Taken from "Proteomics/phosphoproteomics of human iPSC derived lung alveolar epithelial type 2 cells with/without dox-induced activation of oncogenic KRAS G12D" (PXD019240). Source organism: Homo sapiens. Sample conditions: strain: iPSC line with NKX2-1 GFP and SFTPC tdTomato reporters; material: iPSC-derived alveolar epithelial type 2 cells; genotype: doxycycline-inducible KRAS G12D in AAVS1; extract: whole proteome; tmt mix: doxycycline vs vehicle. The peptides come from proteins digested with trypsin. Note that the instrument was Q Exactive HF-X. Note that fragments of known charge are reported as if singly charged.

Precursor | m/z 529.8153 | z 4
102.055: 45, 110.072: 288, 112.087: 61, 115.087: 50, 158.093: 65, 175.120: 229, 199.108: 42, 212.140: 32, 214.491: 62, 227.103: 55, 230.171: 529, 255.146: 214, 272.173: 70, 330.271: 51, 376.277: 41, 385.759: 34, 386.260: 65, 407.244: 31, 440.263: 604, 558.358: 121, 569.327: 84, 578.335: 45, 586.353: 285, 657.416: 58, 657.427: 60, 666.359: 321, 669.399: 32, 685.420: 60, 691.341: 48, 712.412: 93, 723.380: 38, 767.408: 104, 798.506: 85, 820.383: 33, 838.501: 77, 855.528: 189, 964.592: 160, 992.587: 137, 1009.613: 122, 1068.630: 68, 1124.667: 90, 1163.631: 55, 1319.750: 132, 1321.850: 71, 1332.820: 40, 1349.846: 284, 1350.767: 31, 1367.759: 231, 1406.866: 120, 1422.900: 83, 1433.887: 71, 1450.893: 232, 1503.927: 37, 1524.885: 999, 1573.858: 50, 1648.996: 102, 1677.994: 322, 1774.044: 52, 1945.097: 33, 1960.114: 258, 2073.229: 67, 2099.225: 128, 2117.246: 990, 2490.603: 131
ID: (+229.16)-RAEVLGHK(+229.16)TPEPAPR (confidence 99%)
Elemental formula: C88[13C]8H160N26[15N]2O25
Calculated mass: 2115.2319 Da
From protein: Septin-9 (SEPTIN9, Q9UHD8)
Organism: Homo sapiens
Matched peaks: 102.06: immonium E, 110.07: immonium H, 112.09: immonium R-17, 158.09: y1-17, 175.12: y1, 230.17: whole tag, 255.15: y2-17, 272.17: y2, 407.24: VLGH internal, 440.26: y4, 558.36: a3, 569.33: b3-17, 586.35: b3, 657.43: a4, 666.36: y6, 685.42: b4, 767.41: y7, 798.51: b5, 838.50: b6-17, 855.53: b6, 964.59: a7, 992.59: b7, 1124.67: y8, 1321.85: a8, 1332.82: b8-17, 1349.85: b8, 1422.90: a9, 1450.89: b9, 1774.04: b12